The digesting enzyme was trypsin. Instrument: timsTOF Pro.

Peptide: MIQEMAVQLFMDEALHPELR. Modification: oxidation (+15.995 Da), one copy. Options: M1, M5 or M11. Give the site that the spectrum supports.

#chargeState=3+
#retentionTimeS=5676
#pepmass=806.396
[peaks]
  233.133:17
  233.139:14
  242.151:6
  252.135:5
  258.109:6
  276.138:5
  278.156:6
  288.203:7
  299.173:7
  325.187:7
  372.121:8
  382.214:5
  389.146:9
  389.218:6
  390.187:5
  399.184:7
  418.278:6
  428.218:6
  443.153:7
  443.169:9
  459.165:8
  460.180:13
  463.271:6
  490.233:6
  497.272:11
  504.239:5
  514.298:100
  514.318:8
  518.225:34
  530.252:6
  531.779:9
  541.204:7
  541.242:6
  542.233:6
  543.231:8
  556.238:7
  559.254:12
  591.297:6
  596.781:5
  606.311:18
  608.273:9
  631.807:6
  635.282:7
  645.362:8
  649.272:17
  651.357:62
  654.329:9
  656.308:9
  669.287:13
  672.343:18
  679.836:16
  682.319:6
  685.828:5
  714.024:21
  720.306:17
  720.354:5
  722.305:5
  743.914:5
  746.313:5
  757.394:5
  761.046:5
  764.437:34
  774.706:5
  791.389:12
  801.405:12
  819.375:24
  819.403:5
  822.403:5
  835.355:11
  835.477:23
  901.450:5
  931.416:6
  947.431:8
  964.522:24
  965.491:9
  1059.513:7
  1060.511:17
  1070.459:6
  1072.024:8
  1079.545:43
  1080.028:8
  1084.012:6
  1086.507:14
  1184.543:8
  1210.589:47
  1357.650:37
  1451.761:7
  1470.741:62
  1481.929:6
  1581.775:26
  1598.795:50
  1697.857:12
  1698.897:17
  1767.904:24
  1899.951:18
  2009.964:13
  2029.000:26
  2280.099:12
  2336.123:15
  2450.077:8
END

M1 is the modified position, so the peptide reads M[Oxidation]IQEMAVQLFMDEALHPELR. M1, not M5, is consistent with b4 at 518.225, y16 at 1899.951 and y17 at 2029.000. For y10 at 1210.589, y12 at 1470.741 and y13 at 1598.795, M1 gives a match and placement on M11 gives none.

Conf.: 0.95
Alternative assignments: MIQEM[Oxidation]AVQLFMDEALHPELR, 0.05
Fragment assignments for the first candidate:
mz,ion
233.13,a2
242.15,internal IQ
258.11,internal QE
288.20,y2
299.17,internal AVQ
325.19,b3-CH4SO
389.15,internal QEM
389.22,internal QLF
490.23,a4
497.27,y4-NH3
514.30,y4
518.23,b4
649.27,b5
651.36,y5
656.31,b6-CH4SO
720.31,b6
764.44,y6
791.39,y13-NH3^2+
819.38,b7
835.48,y7
947.43,b8
964.52,y8
1060.51,b9
1079.55,y9
1210.59,y10
1357.65,y11
1470.74,y12
1581.78,y13-NH3
1598.80,y13
1697.86,y14
1899.95,y16
2029.00,y17